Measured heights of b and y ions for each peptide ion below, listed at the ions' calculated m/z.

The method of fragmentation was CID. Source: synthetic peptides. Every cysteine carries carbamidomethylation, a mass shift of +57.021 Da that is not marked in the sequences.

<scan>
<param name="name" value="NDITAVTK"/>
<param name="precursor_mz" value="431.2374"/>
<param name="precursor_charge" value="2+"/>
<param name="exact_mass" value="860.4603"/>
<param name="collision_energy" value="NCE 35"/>
<mz_values>147.113 230.077 248.160 316.703 343.161 347.229 374.216 418.266 444.209 519.314 614.314 632.398 715.362 747.425</mz_values>
<intensity_values>0.020 0.440 0.080 0.010 0.480 0.060 0.030 0.260 0.050 0.900 0.040 1.000 0.010 0.110</intensity_values>
<ann>"y1" "b2" "y2" "y6(2+)" "b3" "y3" "y7(2+)" "y4" "b4" "y5" "b6" "y6" "b7" "y7"</ann>
</scan>

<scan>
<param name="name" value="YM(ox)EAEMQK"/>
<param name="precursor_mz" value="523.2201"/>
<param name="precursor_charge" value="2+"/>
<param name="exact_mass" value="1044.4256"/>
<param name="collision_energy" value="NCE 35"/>
<mz_values>275.171 311.106 406.212 440.149 441.688 511.186 535.254 606.292 640.228 735.334 771.269 882.370 899.327</mz_values>
<intensity_values>0.010 0.200 0.110 0.110 0.090 0.060 0.090 0.200 0.060 1.000 0.040 0.080 0.070</intensity_values>
<ann>"y2" "b2" "y3" "b3" "y7(2+)" "b4" "y4" "y5" "b5" "y6" "b6" "y7" "b7"</ann>
</scan>

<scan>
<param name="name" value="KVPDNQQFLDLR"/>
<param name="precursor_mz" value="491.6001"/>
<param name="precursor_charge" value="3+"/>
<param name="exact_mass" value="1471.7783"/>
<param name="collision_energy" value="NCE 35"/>
<mz_values>175.119 228.171 258.661 277.650 288.203 325.223 332.195 341.680 396.224 403.230 405.709 440.250 460.253 479.243 516.314 517.275 535.785 554.293 574.788 593.299 623.315 649.841 663.382 672.849 682.352 791.441 810.410 957.479</mz_values>
<intensity_values>0.020 0.230 0.050 0.030 0.230 0.020 0.250 0.210 0.180 0.370 0.810 0.040 0.080 1.000 0.740 0.180 0.320 0.060 0.040 0.160 0.650 0.030 0.820 0.020 0.100 0.160 0.100 0.030</intensity_values>
<ann>"y1" "b2" "y4(2+)" "b5(2+)" "y2" "b3" "y5(2+)" "b6(2+)" "y6(2+)" "y3" "b7(2+)" "b4" "y7(2+)" "b8(2+)" "y4" "y8(2+)" "b9(2+)" "b5" "y9(2+)" "b10(2+)" "y10(2+)" "b11(2+)" "y5" "y11(2+)" "b6" "y6" "b7" "b8"</ann>
</scan>

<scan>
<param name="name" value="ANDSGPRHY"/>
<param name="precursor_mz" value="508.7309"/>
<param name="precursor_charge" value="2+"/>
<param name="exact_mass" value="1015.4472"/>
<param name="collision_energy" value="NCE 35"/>
<mz_values>182.081 186.087 286.651 301.114 315.161 319.140 349.664 358.677 388.146 416.191 418.194 445.168 473.212 475.241 572.294 629.315 698.322 716.347 831.374 835.381</mz_values>
<intensity_values>0.212 0.141 0.020 0.313 0.020 0.212 0.081 0.687 0.081 0.475 1.000 0.081 0.333 0.051 0.344 0.505 0.303 0.616 0.303 0.252</intensity_values>
<ann>"y1" "b2" "y4(2+)" "b3" "y5(2+)" "y2" "b7(2+)" "y6(2+)" "b4" "y7(2+)" "b8(2+)" "b5" "y8(2+)" "y3" "y4" "y5" "b7" "y6" "y7" "b8"</ann>
</scan>

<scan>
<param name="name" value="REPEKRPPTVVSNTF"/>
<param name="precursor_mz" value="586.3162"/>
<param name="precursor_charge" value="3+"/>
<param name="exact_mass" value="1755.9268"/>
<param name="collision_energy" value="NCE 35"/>
<mz_values>166.086 267.134 286.151 381.177 398.725 447.251 468.209 495.778 512.246 546.301 559.304 567.277 595.836 623.351 640.341 645.370 666.346 687.872 688.886 745.907 796.442 800.920 961.499</mz_values>
<intensity_values>0.022 0.067 0.022 0.011 0.045 0.011 0.079 0.045 0.225 0.022 0.101 0.067 0.079 0.056 0.022 0.550 0.011 0.034 0.146 1.000 0.955 0.011 0.011</intensity_values>
<ann>"y1" "y2" "b2" "y3" "b6(2+)" "b7(2+)" "y4" "b8(2+)" "b4" "b9(2+)" "y10(2+)" "y5" "b10(2+)" "y11(2+)" "b5" "b11(2+)" "y6" "y12(2+)" "b12(2+)" "b13(2+)" "b6" "y14(2+)" "y9"</ann>
</scan>

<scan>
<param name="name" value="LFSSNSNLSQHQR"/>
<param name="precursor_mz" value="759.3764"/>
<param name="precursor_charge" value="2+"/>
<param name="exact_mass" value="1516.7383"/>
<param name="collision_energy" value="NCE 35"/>
<mz_values>303.178 348.192 435.224 440.236 441.731 485.247 542.268 549.267 568.295 585.784 608.291 629.300 636.299 655.327 672.321 702.834 750.342 768.411 863.426 882.454 969.486 1078.516 1083.529 1170.561 1215.575 1257.593 1343.634</mz_values>
<intensity_values>0.050 0.030 0.010 0.100 0.030 0.040 0.020 0.020 0.120 0.050 0.020 0.180 0.040 0.160 0.050 0.160 1.000 0.050 0.030 0.040 0.050 0.020 0.070 0.040 0.050 0.060 0.030</intensity_values>
<ann>"y2" "b3" "b4" "y3" "y7(2+)" "y8(2+)" "y9(2+)" "b5" "y4" "y10(2+)" "b11(2+)" "y11(2+)" "b6" "y5" "b12(2+)" "y12(2+)" "b7" "y6" "b8" "y7" "y8" "b10" "y9" "y10" "b11" "y11" "b12"</ann>
</scan>

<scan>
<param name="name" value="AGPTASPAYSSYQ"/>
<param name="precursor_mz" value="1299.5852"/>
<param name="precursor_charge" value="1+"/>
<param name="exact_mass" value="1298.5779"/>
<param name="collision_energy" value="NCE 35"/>
<mz_values>397.172 647.267 653.325 815.357 816.389 902.389 903.421 973.426 990.453 1074.474 1153.516 1171.527 1228.548</mz_values>
<intensity_values>0.020 0.050 0.060 1.000 0.270 0.290 0.120 0.050 0.110 0.030 0.530 0.240 0.050</intensity_values>
<ann>"y3" "y5" "b8" "y7" "b9" "y8" "b10" "y9" "b11" "y10" "b12" "y11" "y12"</ann>
</scan>

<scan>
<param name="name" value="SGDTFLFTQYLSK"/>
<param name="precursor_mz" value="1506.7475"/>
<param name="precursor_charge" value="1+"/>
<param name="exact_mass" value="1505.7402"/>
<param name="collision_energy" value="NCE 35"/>
<mz_values>508.204 510.292 621.288 638.351 739.398 768.356 869.404 886.467 997.463 999.551 1146.619 1160.526 1247.667 1273.610 1360.642 1362.694 1419.715</mz_values>
<intensity_values>0.030 0.080 0.200 0.180 0.530 0.180 0.120 0.510 0.200 0.290 0.140 0.520 1.000 0.260 0.110 0.170 0.030</intensity_values>
<ann>"b5" "y4" "b6" "y5" "y6" "b7" "b8" "y7" "b9" "y8" "y9" "b10" "y10" "b11" "b12" "y11" "y12"</ann>
</scan>

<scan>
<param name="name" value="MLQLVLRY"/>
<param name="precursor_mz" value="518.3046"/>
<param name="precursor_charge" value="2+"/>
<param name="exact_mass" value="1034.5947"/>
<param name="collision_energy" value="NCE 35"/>
<mz_values>182.081 245.132 338.182 373.190 396.242 427.768 451.266 452.784 486.274 550.335 585.343 663.419 698.427 791.477 854.528 904.561</mz_values>
<intensity_values>0.210 0.070 0.360 0.130 0.080 1.000 0.430 0.030 0.120 0.160 0.230 0.200 0.170 0.180 0.470 0.010</intensity_values>
<ann>"y1" "b2" "y2" "b3" "y6(2+)" "b7(2+)" "y3" "y7(2+)" "b4" "y4" "b5" "y5" "b6" "y6" "b7" "y7"</ann>
</scan>

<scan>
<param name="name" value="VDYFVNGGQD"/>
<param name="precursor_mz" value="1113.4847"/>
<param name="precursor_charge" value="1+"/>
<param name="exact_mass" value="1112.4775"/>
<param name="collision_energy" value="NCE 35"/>
<mz_values>376.146 378.166 490.189 525.234 589.258 624.303 736.326 738.346 795.367 852.389 899.389 980.447 1014.416</mz_values>
<intensity_values>0.020 0.010 0.330 0.210 0.240 0.230 0.370 0.430 0.230 0.200 0.270 1.000 0.030</intensity_values>
<ann>"y4" "b3" "y5" "b4" "y6" "b5" "y7" "b6" "b7" "b8" "y8" "b9" "y9"</ann>
</scan>

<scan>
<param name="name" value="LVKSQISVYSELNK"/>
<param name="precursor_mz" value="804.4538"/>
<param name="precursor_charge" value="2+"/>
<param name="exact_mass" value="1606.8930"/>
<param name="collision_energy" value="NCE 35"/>
<mz_values>261.156 341.255 374.240 428.287 503.282 556.345 590.314 617.838 634.330 669.429 698.378 731.401 747.912 753.378 756.461 852.446 855.530 939.478 1018.593 1052.562 1105.625 1180.621 1234.668 1267.653 1347.752 1395.748 1461.795</mz_values>
<intensity_values>0.040 0.020 0.070 0.050 0.030 0.070 0.130 0.010 0.010 0.210 1.000 0.040 0.220 0.270 0.050 0.100 0.130 0.460 0.100 0.230 0.030 0.110 0.050 0.450 0.060 0.050 0.030</intensity_values>
<ann>"y2" "b3" "y3" "b4" "y4" "b5" "y5" "b11(2+)" "y11(2+)" "b6" "y12(2+)" "b13(2+)" "y13(2+)" "y6" "b7" "y7" "b8" "y8" "b9" "y9" "b10" "y10" "b11" "y11" "b12" "y12" "b13"</ann>
</scan>

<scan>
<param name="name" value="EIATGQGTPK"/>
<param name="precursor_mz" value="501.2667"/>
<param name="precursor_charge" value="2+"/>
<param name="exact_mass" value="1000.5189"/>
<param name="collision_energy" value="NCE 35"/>
<mz_values>243.134 244.166 314.171 344.685 345.213 380.203 402.235 415.219 436.745 472.240 530.293 587.315 600.299 657.320 688.362 758.368 759.400</mz_values>
<intensity_values>0.123 1.000 0.035 0.053 0.175 0.263 0.281 0.088 0.070 0.018 0.070 0.544 0.018 0.018 0.298 0.175 0.491</intensity_values>
<ann>"b2" "y2" "b3" "y7(2+)" "y3" "y8(2+)" "y4" "b4" "y9(2+)" "b5" "y5" "y6" "b6" "b7" "y7" "b8" "y8"</ann>
</scan>

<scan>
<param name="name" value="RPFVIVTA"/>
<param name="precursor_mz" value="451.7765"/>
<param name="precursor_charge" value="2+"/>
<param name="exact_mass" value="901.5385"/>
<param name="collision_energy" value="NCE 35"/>
<mz_values>191.103 254.161 290.171 356.729 403.255 407.253 500.298 613.382 649.392 712.450 813.498</mz_values>
<intensity_values>0.260 0.030 0.050 0.110 0.040 1.000 0.090 0.140 0.020 0.540 0.060</intensity_values>
<ann>"y2" "b2" "y3" "b6(2+)" "y4" "b7(2+)" "b4" "b5" "y6" "b6" "b7"</ann>
</scan>